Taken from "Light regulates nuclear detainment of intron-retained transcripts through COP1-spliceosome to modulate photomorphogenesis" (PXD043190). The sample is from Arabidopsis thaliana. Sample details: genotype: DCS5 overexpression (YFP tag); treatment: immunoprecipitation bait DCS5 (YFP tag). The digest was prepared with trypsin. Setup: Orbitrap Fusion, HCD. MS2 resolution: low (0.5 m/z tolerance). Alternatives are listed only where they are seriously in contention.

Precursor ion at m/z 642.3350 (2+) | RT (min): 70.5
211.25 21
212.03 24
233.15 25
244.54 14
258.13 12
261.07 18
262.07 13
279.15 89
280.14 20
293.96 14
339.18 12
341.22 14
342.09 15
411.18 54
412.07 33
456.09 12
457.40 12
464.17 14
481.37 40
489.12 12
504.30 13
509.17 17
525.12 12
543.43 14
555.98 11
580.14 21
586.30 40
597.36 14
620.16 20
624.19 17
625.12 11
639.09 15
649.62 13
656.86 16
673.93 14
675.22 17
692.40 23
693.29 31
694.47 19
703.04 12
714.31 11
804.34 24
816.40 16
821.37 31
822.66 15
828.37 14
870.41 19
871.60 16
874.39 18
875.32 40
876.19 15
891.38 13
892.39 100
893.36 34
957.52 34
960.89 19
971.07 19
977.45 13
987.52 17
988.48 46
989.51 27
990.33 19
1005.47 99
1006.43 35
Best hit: NPTPAPNEALFL (prob. 0.99)
Elemental formula: C59H90N14O18
Error: -0.2 ppm
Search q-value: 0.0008
Residues the ladder does not order: N1-P2, T3-A5, P6-N7, F11-L12
Assignments:
ion	m/z
b9	892.39
b10	1005.47
y2	279.15
b10-NH3	988.48
b5	481.37
b9-NH3	875.32
b10 13C	1006.43
b9 13C	893.36
b8	821.37
b10-NH3 13C	989.51
b8-NH3	804.34
b2	212.03
b7	692.40
y8 or b9-H2O	874.39
b10-H2O	987.52
b9-NH3 13C	876.19
b5-NH3	464.17